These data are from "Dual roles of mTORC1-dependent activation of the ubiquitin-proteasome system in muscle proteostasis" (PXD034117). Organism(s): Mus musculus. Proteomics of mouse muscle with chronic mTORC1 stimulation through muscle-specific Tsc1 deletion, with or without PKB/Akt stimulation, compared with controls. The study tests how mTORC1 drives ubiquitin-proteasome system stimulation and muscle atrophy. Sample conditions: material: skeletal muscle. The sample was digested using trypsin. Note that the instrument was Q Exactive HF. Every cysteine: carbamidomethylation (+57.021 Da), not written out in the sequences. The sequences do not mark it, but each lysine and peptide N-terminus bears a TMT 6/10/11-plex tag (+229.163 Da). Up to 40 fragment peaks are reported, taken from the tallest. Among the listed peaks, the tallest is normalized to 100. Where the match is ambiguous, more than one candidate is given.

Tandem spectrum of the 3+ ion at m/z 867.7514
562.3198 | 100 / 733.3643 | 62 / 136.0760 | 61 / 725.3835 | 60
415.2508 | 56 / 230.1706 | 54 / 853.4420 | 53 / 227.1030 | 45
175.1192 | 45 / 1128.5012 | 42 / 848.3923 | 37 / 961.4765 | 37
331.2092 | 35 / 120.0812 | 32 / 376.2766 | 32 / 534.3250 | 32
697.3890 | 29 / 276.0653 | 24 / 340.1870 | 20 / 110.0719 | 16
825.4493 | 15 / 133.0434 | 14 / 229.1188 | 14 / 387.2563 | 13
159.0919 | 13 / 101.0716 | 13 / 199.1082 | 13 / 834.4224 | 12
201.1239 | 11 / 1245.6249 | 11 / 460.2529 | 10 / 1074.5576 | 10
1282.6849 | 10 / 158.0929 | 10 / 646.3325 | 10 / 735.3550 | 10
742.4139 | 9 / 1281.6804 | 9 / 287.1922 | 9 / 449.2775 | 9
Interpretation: GQFYQCDLDGNLLDSWEGVR (99%)
Calculated monoisotopic mass: 2600.2168 Da
Mass error: +6.0 ppm
Explained intensity: 83%
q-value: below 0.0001
Protein: WD repeat-containing protein 26 (Wdr26, Q8C6G8)
Taxon: Mus musculus
Precursor neutral mass: 2600.232 Da
Identified fragments: 101.0716 Q immonium, 120.0812 F immonium, 133.0434 C(cam) immonium, 136.0760 Y immonium, 158.0929 y1-NH3+, 159.0919 W immonium, 175.1192 y1+, 201.1239 int. DL-CO, 229.1188 int. DL, 230.1706 intact tag, 276.0653 int. CD, 287.1922 b1+, 331.2092 y3+, 387.2563 a2+, 415.2508 b2+, 460.2529 y4+, 534.3250 a3+, 562.3198 b3+, 646.3325 y5+, 697.3890 a4+, 725.3835 b4+, 733.3643 y6+, 825.4493 a5+, 848.3923 y7+, 853.4420 b5+, 961.4765 y8+, 1074.5576 y9+, 1128.5012 b7+, 1245.6249 y11+